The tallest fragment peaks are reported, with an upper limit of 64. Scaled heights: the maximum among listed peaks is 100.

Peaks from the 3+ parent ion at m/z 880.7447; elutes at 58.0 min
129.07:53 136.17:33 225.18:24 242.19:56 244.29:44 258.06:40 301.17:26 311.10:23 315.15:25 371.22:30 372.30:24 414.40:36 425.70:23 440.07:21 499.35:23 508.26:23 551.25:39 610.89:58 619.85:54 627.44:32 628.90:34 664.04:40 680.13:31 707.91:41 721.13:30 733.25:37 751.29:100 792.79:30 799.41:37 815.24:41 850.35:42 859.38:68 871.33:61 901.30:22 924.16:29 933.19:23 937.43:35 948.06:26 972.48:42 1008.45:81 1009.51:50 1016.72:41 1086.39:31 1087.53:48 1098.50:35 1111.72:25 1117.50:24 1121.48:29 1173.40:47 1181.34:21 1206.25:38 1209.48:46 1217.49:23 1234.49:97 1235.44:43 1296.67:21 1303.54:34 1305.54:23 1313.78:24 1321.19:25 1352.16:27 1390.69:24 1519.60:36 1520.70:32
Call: NAERDWENASTASSIASVAEYSGPK, 99%
Modified residues: none
Chemical formula: C111H170N32O43
Precursor mass error: +0.9 ppm
Share of listed intensity explained: 36%
Bond coverage: 14 of 24
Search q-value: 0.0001
Order not fixed by the main ion series: N1-E3, R4-E7, T11-S14, Y21-S22, P24-K25
Ion assignments:
129.07 53 y1-18
136.17 33 immonium Y
225.18 24 unassigned
242.19 56 unassigned
244.29 44 y2
258.06 40 unassigned
301.17 26 y3
311.10 23 unassigned
315.15 25 b3
371.22 30 unassigned
372.30 24 unassigned
414.40 36 unassigned
425.70 23 y8^2
440.07 21 unassigned
499.35 23 b8-18^2
508.26 23 b8^2
551.25 39 y5
610.89 58 unassigned
619.85 54 unassigned
627.44 32 unassigned
628.90 34 unassigned
664.04 40 unassigned
680.13 31 y6
707.91 41 b13-18^2
721.13 30 unassigned
733.25 37 unassigned
751.29 100 y7
792.79 30 unassigned
799.41 37 unassigned
815.24 41 unassigned
850.35 42 y8
859.38 68 unassigned
871.33 61 unassigned
901.30 22 b7
924.16 29 unassigned
933.19 23 unassigned
937.43 35 y9
948.06 26 unassigned
972.48 42 unassigned
1008.45 81 y10
1009.51 50 y10+i
1016.72 41 unassigned
1086.39 31 b9
1087.53 48 unassigned
1098.50 35 unassigned
1111.72 25 unassigned
1117.50 24 unassigned
1121.48 29 y11
1173.40 47 b10
1181.34 21 unassigned
1206.25 38 unassigned
1209.48 46 unassigned
1217.49 23 unassigned
1234.49 97 unassigned
1235.44 43 unassigned
1296.67 21 unassigned
1303.54 34 unassigned
1305.54 23 unassigned
1313.78 24 unassigned
1321.19 25 unassigned
1352.16 27 unassigned
1390.69 24 unassigned
1519.60 36 b14
1520.70 32 b14+i

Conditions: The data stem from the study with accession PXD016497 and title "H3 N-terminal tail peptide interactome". The sample was prepared from Xenopus laevis. Digestion: trypsin. MS instrument: Orbitrap Fusion | fragmentation: HCD. Low-resolution MS/MS; allow 0.5 m/z on fragment masses.